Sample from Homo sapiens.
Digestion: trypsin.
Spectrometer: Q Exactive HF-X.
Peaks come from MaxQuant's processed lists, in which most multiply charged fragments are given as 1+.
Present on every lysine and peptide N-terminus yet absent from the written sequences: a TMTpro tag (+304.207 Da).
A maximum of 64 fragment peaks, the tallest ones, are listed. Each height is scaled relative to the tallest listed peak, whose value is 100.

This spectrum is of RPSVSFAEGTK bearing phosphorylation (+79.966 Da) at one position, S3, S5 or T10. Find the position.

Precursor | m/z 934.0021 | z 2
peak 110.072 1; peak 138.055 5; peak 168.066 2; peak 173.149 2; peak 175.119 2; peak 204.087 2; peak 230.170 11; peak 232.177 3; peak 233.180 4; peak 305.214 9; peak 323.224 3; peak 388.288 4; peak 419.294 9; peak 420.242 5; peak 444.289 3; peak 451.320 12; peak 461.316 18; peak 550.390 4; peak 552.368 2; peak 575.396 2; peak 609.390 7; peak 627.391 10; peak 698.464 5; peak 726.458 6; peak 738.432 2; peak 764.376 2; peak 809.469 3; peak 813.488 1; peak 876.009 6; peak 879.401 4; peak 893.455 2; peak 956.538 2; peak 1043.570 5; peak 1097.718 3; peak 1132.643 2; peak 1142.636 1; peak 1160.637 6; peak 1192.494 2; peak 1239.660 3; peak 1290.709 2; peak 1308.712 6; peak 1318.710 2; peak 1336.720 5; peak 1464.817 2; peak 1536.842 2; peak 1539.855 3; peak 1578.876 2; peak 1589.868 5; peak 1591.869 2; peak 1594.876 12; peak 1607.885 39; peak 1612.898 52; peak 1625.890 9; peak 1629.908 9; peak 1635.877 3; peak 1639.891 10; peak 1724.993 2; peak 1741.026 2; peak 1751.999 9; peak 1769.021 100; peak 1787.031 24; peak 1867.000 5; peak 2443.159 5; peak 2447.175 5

The signal assigned to y7 at 1043.570 and y8 at 1142.636 is compatible with S3 and not with S5. The fragment evidence, y3 at 609.390, y5 at 809.469 and y7 at 1043.570, agrees with S3 but not with T10. The site is S3: RPS(+79.97)VSFAEGTK.

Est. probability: 99%
Identified fragments: 461.32: b1, 451.32: y1, 627.39: b3-H3PO4, 305.21: intact tag, 609.39: y3, 1308.71: y10-H3PO4, 726.46: b4-H3PO4, 1160.64: b8-H3PO4, 1043.57: y7, 1867.00: precursor, 809.47: y5, 956.54: y6, 738.43: y4, 552.37: y2, 1318.71: b10-H3PO4, 893.46: b5-H2O, 1142.64: y8, 813.49: b5-H3PO4